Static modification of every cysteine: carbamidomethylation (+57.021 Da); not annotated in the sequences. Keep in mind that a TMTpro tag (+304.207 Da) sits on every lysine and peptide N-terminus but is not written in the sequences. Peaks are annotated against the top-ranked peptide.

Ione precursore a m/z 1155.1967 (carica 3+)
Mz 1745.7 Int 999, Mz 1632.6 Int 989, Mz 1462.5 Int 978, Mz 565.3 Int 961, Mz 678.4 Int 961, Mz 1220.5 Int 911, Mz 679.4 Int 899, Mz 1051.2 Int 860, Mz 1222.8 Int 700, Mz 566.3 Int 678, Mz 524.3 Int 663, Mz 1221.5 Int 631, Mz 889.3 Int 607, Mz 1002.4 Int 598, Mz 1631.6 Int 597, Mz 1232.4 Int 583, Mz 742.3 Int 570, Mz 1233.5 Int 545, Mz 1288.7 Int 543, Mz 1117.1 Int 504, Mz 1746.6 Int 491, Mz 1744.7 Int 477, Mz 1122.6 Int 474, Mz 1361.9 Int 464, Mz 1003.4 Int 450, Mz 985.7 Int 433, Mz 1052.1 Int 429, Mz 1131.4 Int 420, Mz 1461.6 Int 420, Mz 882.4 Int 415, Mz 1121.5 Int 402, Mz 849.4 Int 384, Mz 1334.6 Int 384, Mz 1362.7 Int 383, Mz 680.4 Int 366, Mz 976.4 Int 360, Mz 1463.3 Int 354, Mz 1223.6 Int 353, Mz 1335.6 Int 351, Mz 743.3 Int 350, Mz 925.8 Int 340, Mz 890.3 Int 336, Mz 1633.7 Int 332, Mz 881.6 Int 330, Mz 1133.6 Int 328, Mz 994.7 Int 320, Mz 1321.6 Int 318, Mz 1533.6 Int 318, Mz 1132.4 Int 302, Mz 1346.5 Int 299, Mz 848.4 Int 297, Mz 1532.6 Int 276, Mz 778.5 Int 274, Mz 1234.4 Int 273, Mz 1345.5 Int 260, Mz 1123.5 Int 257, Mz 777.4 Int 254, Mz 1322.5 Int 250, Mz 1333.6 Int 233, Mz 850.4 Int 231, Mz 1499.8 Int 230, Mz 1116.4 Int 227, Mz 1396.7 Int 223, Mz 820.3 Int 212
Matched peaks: 524.3 is y4 | 742.3 is y6 | 889.3 is y7 | 1002.4 is y8 | 1131.4 is y9 | 1232.4 is y10 | 1345.5 is y11 | 1122.6 is y19++ | 678.4 is b3 | 820.3 is b5 | 1121.5 is b8 | 1220.5 is b9 | 1321.6 is b10 | 994.7 is b16++ | 1116.4 is b18++ | 1361.9 is b22++ | 743.3 is y6 isotope | 890.3 is y7 isotope | 1003.4 is y8 isotope | 1132.4 is y9 isotope | 1221.5 is b9 isotope | 1233.5 is y10 isotope
Proposed sequence: EEDAASTLVTGSEYETMLTEIM(ox)SMGYER
Confidence: 0.85
Mods: oxidation on M22
Precursor error: -0.2 ppm
Bonds covered: 13 of 27
Source protein: UV excision repair protein RAD23 homolog A (RAD23A, P54725)
Position in protein: 150-177
Precursor neutral mass: 3462.568 Da

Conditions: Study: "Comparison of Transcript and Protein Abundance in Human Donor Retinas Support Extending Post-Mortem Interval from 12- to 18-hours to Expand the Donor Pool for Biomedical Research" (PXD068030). The material is from Homo sapiens. The sample: material: retina (macular punch inferior to fovea); mixed in multiplex: post-mortem interval 12 h and 18 h, 7 donors; fraction: high pH fraction 21% acetonitrile. Digested with trypsin. Acquisition: CID on Orbitrap Eclipse. Fragments were measured at unit resolution, so match them within 0.5 m/z.